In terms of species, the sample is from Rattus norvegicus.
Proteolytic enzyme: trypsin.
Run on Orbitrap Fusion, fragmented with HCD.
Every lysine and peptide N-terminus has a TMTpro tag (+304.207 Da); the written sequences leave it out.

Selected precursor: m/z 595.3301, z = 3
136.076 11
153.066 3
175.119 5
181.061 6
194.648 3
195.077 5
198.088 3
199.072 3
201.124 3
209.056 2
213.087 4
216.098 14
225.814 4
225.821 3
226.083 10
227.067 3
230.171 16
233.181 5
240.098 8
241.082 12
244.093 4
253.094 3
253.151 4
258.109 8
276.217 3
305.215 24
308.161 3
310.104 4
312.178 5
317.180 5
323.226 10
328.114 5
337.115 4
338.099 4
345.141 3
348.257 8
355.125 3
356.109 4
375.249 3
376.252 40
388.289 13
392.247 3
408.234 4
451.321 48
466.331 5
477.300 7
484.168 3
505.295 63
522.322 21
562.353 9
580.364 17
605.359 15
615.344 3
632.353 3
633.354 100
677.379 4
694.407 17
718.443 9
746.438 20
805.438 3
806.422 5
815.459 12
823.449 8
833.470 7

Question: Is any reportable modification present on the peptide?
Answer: No, none to report.

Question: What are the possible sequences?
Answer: AEQLSQENEK
Posterior probability: 0.99

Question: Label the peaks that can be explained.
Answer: {"SQ-H2O internal": 198.088, "LS internal": 201.124, "SQ internal": 216.098, "EN-H2O internal": 226.083, "EQ-H2O internal": 240.098, "EN internal": 244.093, "EQ internal": 258.109, "whole tag": 305.215, "SQE internal": 345.141, "a1": 348.257, "b1": 376.252, "y1": 451.321, "a2": 477.300, "b2": 505.295, "y2-H2O": 562.353, "y2": 580.364, "a3": 605.359, "b3-H2O": 615.344, "b3": 633.354, "y3-NH3": 677.379, "y3": 694.407, "a4": 718.443, "b4": 746.438, "y4-H2O": 805.438, "y4-NH3": 806.422, "b5-H2O": 815.459, "y4": 823.449, "b5": 833.470}

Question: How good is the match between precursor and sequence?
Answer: Calc. m/z 595.3276, error +4.2 ppm.

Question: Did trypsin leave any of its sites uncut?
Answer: None.

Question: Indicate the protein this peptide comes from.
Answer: Sperm antigen with calponin homology and coiled-coil domains 1 (Specc1, A0A0G2K5D7), residues 432 to 441.